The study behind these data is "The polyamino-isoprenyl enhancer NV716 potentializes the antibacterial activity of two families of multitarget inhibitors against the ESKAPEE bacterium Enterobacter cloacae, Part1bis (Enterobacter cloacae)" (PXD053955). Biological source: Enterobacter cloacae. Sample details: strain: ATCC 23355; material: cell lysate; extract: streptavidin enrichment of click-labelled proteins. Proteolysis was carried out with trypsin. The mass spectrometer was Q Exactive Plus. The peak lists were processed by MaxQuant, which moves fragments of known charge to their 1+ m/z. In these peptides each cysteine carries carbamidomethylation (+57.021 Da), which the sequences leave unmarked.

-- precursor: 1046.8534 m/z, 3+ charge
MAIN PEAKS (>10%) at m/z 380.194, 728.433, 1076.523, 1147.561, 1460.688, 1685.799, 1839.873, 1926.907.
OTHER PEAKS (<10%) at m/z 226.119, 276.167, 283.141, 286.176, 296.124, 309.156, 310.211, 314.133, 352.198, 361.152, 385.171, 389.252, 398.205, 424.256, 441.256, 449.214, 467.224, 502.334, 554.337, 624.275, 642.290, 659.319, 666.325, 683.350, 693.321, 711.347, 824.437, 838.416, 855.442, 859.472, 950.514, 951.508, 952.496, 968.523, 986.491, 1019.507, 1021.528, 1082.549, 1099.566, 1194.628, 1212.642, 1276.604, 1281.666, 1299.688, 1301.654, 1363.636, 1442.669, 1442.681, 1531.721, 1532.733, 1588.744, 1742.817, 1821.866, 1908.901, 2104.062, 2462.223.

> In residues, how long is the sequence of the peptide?
30 residues long.

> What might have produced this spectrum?
* LATMQNPVLMLSPGPGAPSEAGCMPELLTR 99%

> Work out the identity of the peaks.
276.17: y2; 389.25: y3; 502.33: y4; 728.43: y6; 859.47: y7; 1019.51: y8; 1076.52: y9; 1147.56: y10; 1276.60: y11; 1363.64: y12; 1460.69: y13; 1531.72: y14; 1588.74: y15; 1685.80: y16; 1742.82: y17; 1839.87: y18; 1926.91: y19; 286.18: b3; 659.32: b6; 855.44: b8; 968.52: b9; 1099.57: b10; 1212.64: b11; 1299.69: b12; 1442.68: y13-H2O; 1821.87: y18-H2O; 1908.90: y19-H2O; 2462.22: y24-H2O; 642.29: b6-NH3; 838.42: b8-NH3; 950.51: b9-H2O; 1194.63: b11-H2O; 1281.67: b12-H2O; 226.12: internal PGA; 283.14: internal GPGA; 296.12: internal PSE-H2O; 309.16: internal PGPG; 310.21: internal PVL; 314.13: internal PSE; 361.15: internal TMQ; 380.19: internal PGPGA; 385.17: internal APSE; 424.26: internal NPVL; 441.26: internal PVLM; 554.34: internal PVLML

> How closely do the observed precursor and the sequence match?
Calculation gives m/z 1046.8533, hence an error of +0.1 ppm.

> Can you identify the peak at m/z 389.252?
m/z 389.252 = y3; the last 3 residues (LTR), charge 1+.